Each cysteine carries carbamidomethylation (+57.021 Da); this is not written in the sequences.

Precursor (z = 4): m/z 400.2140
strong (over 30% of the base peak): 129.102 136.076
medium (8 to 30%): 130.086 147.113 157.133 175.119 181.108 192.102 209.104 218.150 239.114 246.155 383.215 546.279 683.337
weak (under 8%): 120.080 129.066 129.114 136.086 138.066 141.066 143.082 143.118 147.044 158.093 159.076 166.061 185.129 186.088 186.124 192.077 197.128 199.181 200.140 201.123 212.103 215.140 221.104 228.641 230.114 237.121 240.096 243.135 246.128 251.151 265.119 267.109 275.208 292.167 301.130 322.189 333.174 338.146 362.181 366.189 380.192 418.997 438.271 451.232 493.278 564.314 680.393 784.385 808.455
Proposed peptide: IAHELLHTHYHAR
Match confidence: 0.99
Monoisotopic mass: 1596.8273 Da; Intensity explained: 58%; Bond coverage: 10 of 12; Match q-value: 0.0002; Order not fixed by the main ion series: I1-A2, L6-H7
Labelled peaks: 175.119 is y1, 246.155 is y2, 383.215 is y3, 546.279 is y4, 683.337 is y5, 784.385 is y6, 185.129 is b2, 322.189 is b3, 451.232 is b4, 564.314 is b5, 158.093 is y1-NH3, 366.189 is y3-NH3, 157.133 is a2, 181.108 is int(AH-CO), 209.104 is int(AH), 215.140 is int(EL-CO), 221.104 is int(HT-H2O), 239.114 is int(HT), 243.135 is int(EL), 251.151 is int(LH), 267.109 is int(HE), 301.130 is int(HY), 338.146 is int(AHE), 362.181 is int(HEL-H2O), 380.192 is int(HEL), 493.278 is int(HELL), 129.114 is Imm-R, 136.076 is Imm-Y

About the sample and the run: The protease here was trypsin. Mass spectrometer: Q Exactive HF. Fragmentation method: HCD.